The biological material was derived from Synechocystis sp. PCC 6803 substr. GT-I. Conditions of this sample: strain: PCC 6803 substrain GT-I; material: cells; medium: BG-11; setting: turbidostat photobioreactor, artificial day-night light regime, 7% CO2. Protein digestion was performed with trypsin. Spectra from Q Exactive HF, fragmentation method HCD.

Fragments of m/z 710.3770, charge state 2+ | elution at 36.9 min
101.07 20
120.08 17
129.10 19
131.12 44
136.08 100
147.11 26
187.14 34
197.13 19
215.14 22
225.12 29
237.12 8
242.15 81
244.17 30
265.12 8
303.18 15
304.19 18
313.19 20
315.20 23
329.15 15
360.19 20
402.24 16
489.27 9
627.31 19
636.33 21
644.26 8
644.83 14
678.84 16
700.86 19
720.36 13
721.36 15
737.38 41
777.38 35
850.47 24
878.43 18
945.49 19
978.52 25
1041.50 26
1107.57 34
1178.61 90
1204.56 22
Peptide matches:
- LQAEQITFSSPAK (99%)
PTMs: none; Formula: C63H102N16O21; Theoretical neutral mass: 1418.7405 Da; Error: -0.8 ppm; Explained intensity: 60%; Bonds covered: 10 of 12; Organism: Synechocystis sp.
Peak identities:
147.11,y1
315.20,y3
402.24,y4
489.27,y5
636.33,y6
737.38,y7
850.47,y8
978.52,y9
1107.57,y10
1178.61,y11
242.15,b2
313.19,b3
129.10,y1-H2O
720.36,y7-NH3
360.19,y7-H2O++
644.83,y12-H2O++
225.12,b2-NH3
187.14,internal IT-CO
197.13,internal IT-H2O
215.14,internal IT
329.15,internal QAE
101.07,imm Q
120.08,imm F